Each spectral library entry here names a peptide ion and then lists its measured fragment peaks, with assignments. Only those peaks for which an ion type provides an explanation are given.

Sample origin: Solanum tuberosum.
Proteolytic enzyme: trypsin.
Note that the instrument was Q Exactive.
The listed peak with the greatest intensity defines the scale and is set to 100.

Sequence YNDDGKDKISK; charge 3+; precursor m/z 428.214
101.108|1 Imm-K,
129.103|27 y1-H2O,
130.085|6 y1-NH3,
136.077|100 Imm-Y,
202.083|3 int(ND-CO),
216.131|6 y2-H2O,
230.077|4 int(ND),
234.142|17 y2,
244.129|2 int(KD),
261.087|2 b2-NH3,
278.114|2 b2,
301.151|1 int(DGK),
329.218|1 y3-H2O,
345.105|1 int(NDD),
347.229|4 y3,
357.213|2 int(DKI),
388.235|4 y7^2+,
416.177|1 int(DDGK),
436.745|1 y8-H2O^2+,
445.750|3 y8^2+,
475.321|3 y4,
494.256|2 y9-H2O^2+,
503.265|3 y9^2+,
551.775|4 y10-NH3^2+,
560.286|4 y10^2+,
572.340|2 y5-H2O,
590.351|6 y5,
775.466|4 y7,
890.496|2 y8
ID confidence: firm, 99%